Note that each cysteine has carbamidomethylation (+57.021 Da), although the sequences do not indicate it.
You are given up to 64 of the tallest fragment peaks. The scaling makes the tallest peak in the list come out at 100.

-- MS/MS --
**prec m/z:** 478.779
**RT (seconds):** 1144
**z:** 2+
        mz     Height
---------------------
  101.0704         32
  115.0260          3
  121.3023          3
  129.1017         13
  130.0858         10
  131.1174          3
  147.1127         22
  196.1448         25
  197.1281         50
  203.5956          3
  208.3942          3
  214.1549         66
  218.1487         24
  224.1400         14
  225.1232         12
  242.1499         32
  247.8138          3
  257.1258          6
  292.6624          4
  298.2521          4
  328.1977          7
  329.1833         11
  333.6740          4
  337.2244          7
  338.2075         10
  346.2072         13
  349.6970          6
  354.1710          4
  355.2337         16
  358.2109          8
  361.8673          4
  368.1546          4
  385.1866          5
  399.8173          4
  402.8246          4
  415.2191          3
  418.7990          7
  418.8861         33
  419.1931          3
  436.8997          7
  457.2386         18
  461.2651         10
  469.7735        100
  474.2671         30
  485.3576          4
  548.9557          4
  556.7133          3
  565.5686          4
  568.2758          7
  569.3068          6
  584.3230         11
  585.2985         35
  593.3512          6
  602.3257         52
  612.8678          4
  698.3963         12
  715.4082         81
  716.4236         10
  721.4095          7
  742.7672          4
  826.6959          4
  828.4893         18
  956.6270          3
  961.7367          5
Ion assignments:
ion	m/z
a(1)	101.0704
y(1)-18	129.1017
y(1)-17	130.0858
y(1)	147.1127
a(2)	214.1549
y(2)	218.1487
b(2)-18	224.1400
b(2)-17	225.1232
b(2)	242.1499
int(QQ)	257.1258
y(3)-18	328.1977
y(3)-17	329.1833
b(3)-18	337.2244
b(3)-17	338.2075
y(3)	346.2072
y(6)-17(2+)	349.6970
b(3)	355.2337
y(6)(2+)	358.2109
y(4)-17	457.2386
precursor-18(2+)	469.7735
y(4)	474.2671
y(5)-17	585.2985
y(5)	602.3257
y(6)	715.4082
y(7)	828.4893
Rank 1: QLLQQQAK [99%]
PTMs: none; Calculated monoisotopic mass: 955.5451 Da; Matched intensity: 69%; Bonds covered: 7 of 7; Protein match: Nesprin-1 (SYNE1, Q8NF91); Protein positions: 1414-1421; Species: Homo sapiens; Residues whose order the peaks leave open: none

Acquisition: Origin (species): Homo sapiens. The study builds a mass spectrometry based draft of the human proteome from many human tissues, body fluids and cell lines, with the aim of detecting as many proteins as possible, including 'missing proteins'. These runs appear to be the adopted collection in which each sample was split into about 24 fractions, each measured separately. Proteins were cut into peptides with trypsin. Peptide fragmentation: HCD.